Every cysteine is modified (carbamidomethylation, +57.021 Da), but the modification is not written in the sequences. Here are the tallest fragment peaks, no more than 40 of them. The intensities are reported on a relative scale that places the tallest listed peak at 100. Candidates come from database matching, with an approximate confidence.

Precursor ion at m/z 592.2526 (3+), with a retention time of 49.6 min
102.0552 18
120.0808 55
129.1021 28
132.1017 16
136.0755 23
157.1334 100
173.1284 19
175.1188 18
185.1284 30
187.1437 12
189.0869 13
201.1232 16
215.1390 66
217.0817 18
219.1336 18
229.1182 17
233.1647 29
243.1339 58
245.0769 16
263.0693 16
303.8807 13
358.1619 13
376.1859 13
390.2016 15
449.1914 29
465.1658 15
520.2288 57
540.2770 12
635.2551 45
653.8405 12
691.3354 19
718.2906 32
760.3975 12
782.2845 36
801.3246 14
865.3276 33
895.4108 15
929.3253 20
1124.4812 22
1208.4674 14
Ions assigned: {"y(1)": 175.1188, "y(3)": 449.1914, "y(4)": 520.2288, "y(5)": 635.2551, "y(6)": 782.2845, "y(7)": 929.3253, "y(7)(2+)": 465.1658, "b(2)": 243.1339, "b(3)": 390.2016, "y(6)-64": 718.2906, "y(7)-64": 865.3276, "y(10)-64": 1208.4674, "a(2)": 215.1390, "LD-28 internal": 201.1232, "DE-28 internal": 217.0817, "LD internal": 229.1182, "DE internal": 245.0769, "M(+15.99)D internal": 263.0693, "LDE internal": 358.1619, "FLD internal": 376.1859, "imm E": 102.0552, "imm F": 120.0808}
Putative peptide: IEFLDEVM(+15.99)M(+15.99)DACNR (prob. 99%)
Modifications: oxidation on M8 and oxidation on M9
Molecular formula: C72H115N19O27S3
Intensity explained: 60%
Cleavages seen: 8 of 13
Taxon: Homo sapiens
Measured neutral mass: 1773.736 Da
Residues whose order the peaks leave open: I1-E2, L4-V7, C12-N13

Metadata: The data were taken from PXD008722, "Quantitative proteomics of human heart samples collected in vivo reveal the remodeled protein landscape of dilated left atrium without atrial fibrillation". Organism(s): Homo sapiens. Experimental condition: material: right atrium biopsy; clinical group: mitral valve regurgitation; fraction: 11. The peptides result from digestion with trypsin. Acquired on Q Exactive with HCD.